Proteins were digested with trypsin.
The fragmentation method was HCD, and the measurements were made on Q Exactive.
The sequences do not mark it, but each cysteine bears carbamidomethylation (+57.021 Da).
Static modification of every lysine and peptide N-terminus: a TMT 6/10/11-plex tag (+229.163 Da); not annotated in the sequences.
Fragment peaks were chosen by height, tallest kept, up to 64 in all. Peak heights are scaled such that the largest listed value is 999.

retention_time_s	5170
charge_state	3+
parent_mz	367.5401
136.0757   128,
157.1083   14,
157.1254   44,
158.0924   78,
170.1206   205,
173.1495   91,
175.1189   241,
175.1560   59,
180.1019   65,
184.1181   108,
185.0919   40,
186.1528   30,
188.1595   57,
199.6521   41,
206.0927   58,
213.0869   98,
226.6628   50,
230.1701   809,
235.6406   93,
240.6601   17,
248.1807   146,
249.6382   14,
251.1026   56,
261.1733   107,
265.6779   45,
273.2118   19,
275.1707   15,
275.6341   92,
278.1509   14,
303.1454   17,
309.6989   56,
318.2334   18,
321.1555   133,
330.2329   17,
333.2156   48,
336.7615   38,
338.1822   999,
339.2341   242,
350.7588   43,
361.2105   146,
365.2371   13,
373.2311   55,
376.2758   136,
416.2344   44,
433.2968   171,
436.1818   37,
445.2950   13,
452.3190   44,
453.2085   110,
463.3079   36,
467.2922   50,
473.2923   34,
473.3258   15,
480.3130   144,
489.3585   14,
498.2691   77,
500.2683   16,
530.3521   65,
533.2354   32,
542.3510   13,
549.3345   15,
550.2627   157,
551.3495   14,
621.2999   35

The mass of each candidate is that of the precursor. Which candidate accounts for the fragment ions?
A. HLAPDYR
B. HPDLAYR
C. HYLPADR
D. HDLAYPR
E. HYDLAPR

HLAPDYR, listed as A. In terms of matched b and y ions, the counts are 10 for A, 3 for B, 2 for C, 2 for D and 2 for E.

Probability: 99%
Ion assignments: immonium Y = 136.0757, y1-H2O = 157.1083, y1-NH3 = 158.0924, y1 = 175.1189, b1^2 = 184.1181, PD-CO internal = 185.0919, PD internal = 213.0869, tag ion = 230.1701, b2^2 = 240.6601, y4^2 = 275.6341, y2-NH3 = 321.1555, y2 = 338.1822, a1 = 339.2341, y3-NH3 = 436.1818, a2 = 452.3190, y3 = 453.2085, b2 = 480.3130, y4-NH3 = 533.2354, y4 = 550.2627, b3 = 551.3495, y5 = 621.2999